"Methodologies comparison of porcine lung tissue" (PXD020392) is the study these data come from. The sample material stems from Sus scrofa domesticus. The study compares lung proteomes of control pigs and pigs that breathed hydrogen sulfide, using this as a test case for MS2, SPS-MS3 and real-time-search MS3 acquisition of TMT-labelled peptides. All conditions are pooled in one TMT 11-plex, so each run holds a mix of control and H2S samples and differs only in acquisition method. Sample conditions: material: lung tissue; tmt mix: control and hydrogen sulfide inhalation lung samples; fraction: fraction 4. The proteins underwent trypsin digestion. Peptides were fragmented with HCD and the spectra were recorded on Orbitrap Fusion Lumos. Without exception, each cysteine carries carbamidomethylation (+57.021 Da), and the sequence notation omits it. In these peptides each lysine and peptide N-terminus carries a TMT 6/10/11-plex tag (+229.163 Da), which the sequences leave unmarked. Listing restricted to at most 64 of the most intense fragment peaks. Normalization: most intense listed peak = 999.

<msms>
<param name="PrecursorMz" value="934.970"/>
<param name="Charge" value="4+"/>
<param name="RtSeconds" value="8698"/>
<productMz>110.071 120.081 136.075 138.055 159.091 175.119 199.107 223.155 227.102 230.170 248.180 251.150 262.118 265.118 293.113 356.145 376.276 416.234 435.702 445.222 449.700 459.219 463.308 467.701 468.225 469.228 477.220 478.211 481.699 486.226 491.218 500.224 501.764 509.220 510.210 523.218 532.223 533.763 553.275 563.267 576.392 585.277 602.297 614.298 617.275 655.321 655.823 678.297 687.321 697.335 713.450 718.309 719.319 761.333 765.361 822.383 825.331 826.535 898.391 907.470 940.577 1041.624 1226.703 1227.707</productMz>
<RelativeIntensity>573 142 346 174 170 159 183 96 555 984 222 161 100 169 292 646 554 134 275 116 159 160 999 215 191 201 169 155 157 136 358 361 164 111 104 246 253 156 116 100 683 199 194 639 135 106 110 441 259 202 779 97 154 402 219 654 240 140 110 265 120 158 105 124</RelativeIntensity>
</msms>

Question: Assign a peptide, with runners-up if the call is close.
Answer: {"M[+15.9949]GEDM[+15.9949]HTIGFGIYEVPEELTGQTNIHLSK": "near certain"}

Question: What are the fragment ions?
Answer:
- Imm-H, 110.071
- Imm-F, 120.081
- Imm-Y, 136.075
- y2-18(2+), 223.155
- whole tag, 230.170
- int. GFG, 262.118
- int. PEE, 356.145
- y1, 376.276
- y2, 463.308
- int. PEEL, 469.228
- b6(2+), 481.699
- b7-18(2+), 523.218
- b7(2+), 532.223
- b3, 563.267
- y3, 576.392
- b4-64, 614.298
- b9(2+), 617.275
- b4, 678.297
- y4, 713.450
- b11(2+), 719.319
- b5-64, 761.333
- b5, 825.331
- y5, 826.535
- b6-64, 898.391
- y6, 940.577
- y7, 1041.624
- y9, 1226.703
- y9 isotope, 1227.707

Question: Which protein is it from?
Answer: Calpain-2 catalytic subunit (CAPN2, P43367), residues 46 to 74 (shared; other genes: 6).

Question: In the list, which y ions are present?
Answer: y1, y2, y3, y4, y5, y6, y7 and y9.

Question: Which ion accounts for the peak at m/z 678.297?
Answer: Peak at m/z 678.297, assigned b4: the first 4 residues (MGED), charge 1+.